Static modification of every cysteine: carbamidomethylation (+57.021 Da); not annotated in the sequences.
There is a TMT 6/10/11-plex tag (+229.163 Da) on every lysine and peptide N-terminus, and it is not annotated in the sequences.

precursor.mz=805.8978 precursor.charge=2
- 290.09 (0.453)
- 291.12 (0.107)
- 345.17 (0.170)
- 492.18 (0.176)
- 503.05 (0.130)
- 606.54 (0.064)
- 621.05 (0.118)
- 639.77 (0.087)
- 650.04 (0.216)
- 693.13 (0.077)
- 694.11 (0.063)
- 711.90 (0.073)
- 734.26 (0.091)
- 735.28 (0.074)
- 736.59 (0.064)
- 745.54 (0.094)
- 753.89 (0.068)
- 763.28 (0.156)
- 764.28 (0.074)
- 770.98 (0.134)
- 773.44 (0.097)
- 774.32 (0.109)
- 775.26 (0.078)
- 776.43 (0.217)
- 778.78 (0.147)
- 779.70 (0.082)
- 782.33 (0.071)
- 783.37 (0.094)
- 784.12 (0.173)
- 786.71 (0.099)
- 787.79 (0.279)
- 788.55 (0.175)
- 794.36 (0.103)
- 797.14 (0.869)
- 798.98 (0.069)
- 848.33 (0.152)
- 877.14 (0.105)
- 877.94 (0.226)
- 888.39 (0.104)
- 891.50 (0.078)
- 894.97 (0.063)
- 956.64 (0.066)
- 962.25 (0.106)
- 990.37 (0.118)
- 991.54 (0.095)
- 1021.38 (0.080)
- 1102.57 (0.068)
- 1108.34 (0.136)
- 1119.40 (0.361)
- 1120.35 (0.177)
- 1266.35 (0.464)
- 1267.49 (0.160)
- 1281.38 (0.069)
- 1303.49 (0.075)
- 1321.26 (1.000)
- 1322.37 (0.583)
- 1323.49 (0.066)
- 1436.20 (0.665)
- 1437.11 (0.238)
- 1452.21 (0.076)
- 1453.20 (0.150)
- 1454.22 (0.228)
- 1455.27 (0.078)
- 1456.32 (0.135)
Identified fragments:
290.09 y2 +DR
492.18 y4 +SD
621.05 y5 +E
734.26 y6 +L
848.33 y7 +N
1108.34 y9 +FL
1266.35 y11 +GT
345.17 b1 +D
503.05 b3 +GT
650.04 b4 +F
763.28 b5 +L
877.14 b6 +N
990.37 b7 +L
1119.40 b8 +E
1321.26 b10 +SD
1102.57 b8-NH3
1303.49 b10-H2O
797.14 precursor-H2O++
764.28 b5 13C
1120.35 b8 13C
1267.49 y11 13C
1322.37 b10 13C
Peptide: DGTFLNLESDDR 99%
Modifications: only the fixed ones
Calculated mass: 1609.7787 Da
Error: +1.5 ppm
Backbone bonds with an ion: 8 of 11
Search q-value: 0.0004
Organism: Mus musculus
Observed mass: 1609.781 Da

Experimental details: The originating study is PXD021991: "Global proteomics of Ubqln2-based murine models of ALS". Organisms in this study: Homo sapiens and Mus musculus. Experimental condition: material: hippocampus; tmt channels: Ubqln2 knockout and wild type littermates mixed; method: TMT10-plex SPS-MS3, Orbitrap Fusion; fraction: 10. The proteins underwent trypsin digestion. Ion dissociation was performed by CID. Fragment m/z values are accurate only to about 0.5.